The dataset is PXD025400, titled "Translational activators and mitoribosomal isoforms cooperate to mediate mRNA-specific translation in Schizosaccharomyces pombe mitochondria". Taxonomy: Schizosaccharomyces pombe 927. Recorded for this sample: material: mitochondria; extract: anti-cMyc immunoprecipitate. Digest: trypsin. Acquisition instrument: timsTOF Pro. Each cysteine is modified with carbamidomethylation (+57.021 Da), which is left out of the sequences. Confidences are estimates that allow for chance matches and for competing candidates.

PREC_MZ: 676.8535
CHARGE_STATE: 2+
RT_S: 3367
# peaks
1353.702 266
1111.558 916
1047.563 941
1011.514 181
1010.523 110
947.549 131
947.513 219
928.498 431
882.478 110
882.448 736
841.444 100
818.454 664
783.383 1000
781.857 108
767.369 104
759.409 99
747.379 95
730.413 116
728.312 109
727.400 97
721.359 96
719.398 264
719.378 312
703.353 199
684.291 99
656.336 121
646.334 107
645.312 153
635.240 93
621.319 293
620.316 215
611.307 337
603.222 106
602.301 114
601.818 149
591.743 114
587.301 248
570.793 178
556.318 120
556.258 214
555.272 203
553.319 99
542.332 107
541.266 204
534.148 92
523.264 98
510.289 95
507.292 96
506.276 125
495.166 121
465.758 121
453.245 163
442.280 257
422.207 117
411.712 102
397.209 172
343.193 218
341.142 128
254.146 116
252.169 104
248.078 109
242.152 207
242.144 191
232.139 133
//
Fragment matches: 242.152 = b2, 343.193 = b3, 442.280 = y4-CH4SO, 453.245 = b4-H2O, 506.276 = y4, 556.318 = y5-CH4SO, 611.307 = y10-H2O++, 620.316 = y5, 783.383 = y6, 818.454 = y7-CH4SO, 882.448 = y7, 1010.523 = y8, 1047.563 = y9-CH4SO, 1111.558 = y9
Matches:
#1 LQTQVYNLAM(ox)R, probability 0.99
Formula: C58H97N17O18S
Calculated mass: 1351.6918 Da
Precursor error: +0.5 ppm
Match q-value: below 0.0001
Protein: Large ribosomal subunit protein uL4m (yml6, O74801)
Residues: 106-116
Protein's organism: Schizosaccharomyces pombe
Precursor neutral mass: 1351.692 Da